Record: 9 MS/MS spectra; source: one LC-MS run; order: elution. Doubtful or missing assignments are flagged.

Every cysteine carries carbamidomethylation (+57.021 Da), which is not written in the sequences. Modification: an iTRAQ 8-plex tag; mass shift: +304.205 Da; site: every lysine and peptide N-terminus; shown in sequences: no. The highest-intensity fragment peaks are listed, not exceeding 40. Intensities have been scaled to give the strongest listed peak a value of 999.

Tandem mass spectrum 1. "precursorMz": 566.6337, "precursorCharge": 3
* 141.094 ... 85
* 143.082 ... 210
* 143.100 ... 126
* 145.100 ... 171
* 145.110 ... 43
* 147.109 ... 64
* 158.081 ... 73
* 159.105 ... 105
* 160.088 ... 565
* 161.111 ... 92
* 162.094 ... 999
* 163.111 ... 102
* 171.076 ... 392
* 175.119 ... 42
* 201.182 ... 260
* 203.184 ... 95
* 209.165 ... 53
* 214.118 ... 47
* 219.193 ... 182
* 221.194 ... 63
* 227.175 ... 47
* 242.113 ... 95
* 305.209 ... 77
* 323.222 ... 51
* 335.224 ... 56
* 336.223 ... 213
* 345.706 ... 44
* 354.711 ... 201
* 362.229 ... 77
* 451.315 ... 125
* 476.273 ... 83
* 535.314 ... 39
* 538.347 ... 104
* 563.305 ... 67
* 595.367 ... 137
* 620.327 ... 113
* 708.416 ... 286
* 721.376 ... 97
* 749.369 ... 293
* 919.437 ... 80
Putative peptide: GNSGEP(ox)GAP(ox)GSK (75%); else something unlisted (25%)
Assigned peaks:
242.113	internal P(ox)GA
305.209	tag ion
345.706	y4-18^2+
354.711	y4^2+
362.229	b1
451.315	y1
476.273	b2
535.314	a3
538.347	y2
563.305	b3
595.367	y3
620.327	b4
708.416	y4
721.376	a5
749.369	b5
919.437	b7

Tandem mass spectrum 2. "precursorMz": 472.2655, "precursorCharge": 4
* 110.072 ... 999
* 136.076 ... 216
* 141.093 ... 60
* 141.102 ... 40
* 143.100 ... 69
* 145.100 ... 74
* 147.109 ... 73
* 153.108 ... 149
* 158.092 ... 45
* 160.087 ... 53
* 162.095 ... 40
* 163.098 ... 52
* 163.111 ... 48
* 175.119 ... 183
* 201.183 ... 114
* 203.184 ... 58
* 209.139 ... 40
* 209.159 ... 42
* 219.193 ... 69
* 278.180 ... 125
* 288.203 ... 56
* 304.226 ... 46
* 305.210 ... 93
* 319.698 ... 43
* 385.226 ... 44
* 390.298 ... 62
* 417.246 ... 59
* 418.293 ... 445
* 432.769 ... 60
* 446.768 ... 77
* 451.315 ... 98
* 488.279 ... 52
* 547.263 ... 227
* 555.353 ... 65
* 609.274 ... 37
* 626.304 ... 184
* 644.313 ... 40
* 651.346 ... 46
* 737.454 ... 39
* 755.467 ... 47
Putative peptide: LHTVHLYNNALER as its M+2 isotope (98%)
Assigned peaks:
110.072	imm. H
136.076	imm. Y
158.092	y1-17
175.119	y1
278.180	b2^2+
305.210	tag ion
319.698	b3-18^2+
390.298	a1
417.246	y3
418.293	b1
446.768	b5^2+
488.279	y4
555.353	b2
737.454	b4-18
755.467	b4

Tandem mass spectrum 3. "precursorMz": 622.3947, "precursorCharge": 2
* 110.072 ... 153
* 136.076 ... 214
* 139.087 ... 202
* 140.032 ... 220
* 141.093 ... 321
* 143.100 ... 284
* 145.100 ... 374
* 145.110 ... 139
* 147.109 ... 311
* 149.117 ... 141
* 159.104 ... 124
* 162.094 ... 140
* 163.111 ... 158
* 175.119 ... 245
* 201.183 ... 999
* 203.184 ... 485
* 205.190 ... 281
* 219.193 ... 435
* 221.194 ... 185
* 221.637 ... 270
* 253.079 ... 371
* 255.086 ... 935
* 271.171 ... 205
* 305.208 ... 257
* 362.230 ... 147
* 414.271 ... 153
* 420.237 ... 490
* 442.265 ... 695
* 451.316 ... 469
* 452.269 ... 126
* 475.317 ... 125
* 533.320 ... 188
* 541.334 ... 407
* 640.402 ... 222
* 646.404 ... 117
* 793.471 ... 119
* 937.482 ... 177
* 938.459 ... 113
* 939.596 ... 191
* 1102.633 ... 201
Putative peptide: not identified

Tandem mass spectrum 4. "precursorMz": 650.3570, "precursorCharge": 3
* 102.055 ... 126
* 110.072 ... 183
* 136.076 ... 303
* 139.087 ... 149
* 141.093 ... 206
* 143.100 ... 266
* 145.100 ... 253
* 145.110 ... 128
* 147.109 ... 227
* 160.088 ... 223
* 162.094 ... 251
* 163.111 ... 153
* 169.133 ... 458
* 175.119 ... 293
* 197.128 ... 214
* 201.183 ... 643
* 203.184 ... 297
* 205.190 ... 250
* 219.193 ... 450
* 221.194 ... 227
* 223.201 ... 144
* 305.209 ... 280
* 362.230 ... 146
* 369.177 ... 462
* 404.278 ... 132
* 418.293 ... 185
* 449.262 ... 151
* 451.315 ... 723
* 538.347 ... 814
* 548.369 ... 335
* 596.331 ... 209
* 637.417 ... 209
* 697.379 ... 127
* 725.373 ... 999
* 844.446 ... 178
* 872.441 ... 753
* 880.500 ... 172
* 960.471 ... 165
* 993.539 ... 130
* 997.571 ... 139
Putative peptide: GSFEFPVGDAVSK as its M+1 isotope (99%)
Assigned peaks:
102.055	imm. E
305.209	tag ion
362.230	b1
369.177	internal PVGD
449.262	b2
451.315	y1
538.347	y2
596.331	b3
637.417	y3
697.379	a4
725.373	b4
844.446	a5
872.441	b5
880.500	y6

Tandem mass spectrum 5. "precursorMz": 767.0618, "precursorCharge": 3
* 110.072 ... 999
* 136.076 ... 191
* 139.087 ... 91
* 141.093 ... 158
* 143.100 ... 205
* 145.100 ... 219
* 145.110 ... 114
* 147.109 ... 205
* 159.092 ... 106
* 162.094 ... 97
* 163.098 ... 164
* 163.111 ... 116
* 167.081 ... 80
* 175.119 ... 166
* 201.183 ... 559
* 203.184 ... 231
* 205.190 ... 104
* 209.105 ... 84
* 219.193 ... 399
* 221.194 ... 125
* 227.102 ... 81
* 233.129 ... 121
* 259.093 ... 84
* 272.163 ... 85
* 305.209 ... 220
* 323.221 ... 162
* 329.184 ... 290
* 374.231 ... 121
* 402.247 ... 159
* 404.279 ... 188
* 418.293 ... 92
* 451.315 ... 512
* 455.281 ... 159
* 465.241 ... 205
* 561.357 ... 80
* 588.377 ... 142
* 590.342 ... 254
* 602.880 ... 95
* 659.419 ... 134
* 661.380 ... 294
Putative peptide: unknown

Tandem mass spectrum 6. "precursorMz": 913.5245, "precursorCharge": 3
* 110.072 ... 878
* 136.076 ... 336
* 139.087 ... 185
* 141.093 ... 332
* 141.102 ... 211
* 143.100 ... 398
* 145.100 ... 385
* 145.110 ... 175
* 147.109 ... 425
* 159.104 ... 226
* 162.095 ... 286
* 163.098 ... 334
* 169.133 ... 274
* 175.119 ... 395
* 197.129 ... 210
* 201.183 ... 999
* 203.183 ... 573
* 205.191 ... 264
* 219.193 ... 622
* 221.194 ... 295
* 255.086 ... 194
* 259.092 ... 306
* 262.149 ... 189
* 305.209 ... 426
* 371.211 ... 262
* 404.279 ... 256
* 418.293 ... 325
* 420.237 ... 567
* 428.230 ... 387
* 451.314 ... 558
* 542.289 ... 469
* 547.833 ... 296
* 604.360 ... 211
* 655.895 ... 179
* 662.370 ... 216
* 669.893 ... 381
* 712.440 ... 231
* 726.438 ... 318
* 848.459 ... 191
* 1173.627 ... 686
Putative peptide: DLEKPFLLPVEAVYSVPGR as its M+1 isotope (90%)
Assigned peaks:
136.076	imm. Y
175.119	y1
305.209	tag ion
420.237	b1
547.833	b4^2+
662.370	b3
669.893	b6^2+
726.438	b7^2+
848.459	y8
1173.627	y11

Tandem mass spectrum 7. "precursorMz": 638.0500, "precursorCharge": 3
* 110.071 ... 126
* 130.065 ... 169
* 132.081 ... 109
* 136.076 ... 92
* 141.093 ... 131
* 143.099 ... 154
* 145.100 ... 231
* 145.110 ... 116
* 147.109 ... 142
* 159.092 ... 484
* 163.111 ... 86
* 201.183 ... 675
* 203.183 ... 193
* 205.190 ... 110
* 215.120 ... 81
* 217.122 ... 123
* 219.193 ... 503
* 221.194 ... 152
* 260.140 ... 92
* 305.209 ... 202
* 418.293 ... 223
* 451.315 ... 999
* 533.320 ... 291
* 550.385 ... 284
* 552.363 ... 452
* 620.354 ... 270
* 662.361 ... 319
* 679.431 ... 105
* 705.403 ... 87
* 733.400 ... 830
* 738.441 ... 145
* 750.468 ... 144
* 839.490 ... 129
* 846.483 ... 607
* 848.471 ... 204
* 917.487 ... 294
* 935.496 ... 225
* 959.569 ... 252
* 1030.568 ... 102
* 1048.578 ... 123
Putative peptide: IDEAILITWTK as its M+1 isotope (99%)
Assigned peaks:
159.092	imm. W
305.209	tag ion
418.293	b1
451.315	y1
533.320	b2
552.363	y2
662.361	b3
705.403	a4
733.400	b4
738.441	y3
839.490	y4
846.483	b5
959.569	b6

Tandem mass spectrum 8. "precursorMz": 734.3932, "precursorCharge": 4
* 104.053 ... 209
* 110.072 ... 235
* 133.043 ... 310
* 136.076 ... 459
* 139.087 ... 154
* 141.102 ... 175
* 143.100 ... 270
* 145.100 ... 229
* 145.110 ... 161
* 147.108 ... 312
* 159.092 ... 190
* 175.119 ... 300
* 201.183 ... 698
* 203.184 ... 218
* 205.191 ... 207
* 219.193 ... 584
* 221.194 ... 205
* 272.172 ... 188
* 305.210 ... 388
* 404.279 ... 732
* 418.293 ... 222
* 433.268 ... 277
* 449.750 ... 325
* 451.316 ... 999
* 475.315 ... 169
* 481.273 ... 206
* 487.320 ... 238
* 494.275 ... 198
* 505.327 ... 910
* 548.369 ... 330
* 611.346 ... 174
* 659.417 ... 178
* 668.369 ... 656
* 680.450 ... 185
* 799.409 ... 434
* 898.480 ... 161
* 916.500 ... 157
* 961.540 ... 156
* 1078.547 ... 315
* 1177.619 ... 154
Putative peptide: VTPGSTCAVFGLGGVGLSAVMGCK as its M+1 isotope (90%)
Assigned peaks:
104.053	imm. M
133.043	imm. C(cam)
305.210	tag ion
404.279	b1
449.750	y5^2+
451.316	y1
487.320	b2-18
505.327	b2
611.346	y2
668.369	y3
799.409	y4
898.480	y5
1078.547	b8
1177.619	b9

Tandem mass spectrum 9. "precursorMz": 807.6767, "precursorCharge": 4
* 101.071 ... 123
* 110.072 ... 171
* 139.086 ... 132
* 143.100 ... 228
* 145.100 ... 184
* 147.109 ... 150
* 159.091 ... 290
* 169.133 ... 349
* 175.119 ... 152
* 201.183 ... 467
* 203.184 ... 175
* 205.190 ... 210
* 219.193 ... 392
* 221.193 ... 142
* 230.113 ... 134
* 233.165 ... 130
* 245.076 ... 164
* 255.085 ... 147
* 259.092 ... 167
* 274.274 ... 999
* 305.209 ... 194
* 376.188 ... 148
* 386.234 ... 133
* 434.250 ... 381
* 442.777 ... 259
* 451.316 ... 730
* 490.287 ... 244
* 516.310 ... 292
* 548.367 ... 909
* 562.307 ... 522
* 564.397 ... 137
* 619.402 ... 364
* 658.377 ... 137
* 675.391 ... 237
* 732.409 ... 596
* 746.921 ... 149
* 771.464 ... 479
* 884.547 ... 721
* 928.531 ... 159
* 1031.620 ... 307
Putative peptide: EQLGPVTQEFWDNLEKETEGLR as its M+1 isotope (90%)
Assigned peaks:
101.071	imm. Q
159.091	imm. W
175.119	y1
305.209	tag ion
434.250	b1
562.307	b2
675.391	b3
732.409	b4
746.921	y10^2+
928.531	b6

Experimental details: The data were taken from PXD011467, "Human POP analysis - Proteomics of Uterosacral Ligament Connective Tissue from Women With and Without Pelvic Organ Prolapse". Taxon: Homo sapiens. Experimental condition: material: uterosacral ligament connective tissue. Protease: trypsin. Instrument for these spectra: Q Exactive.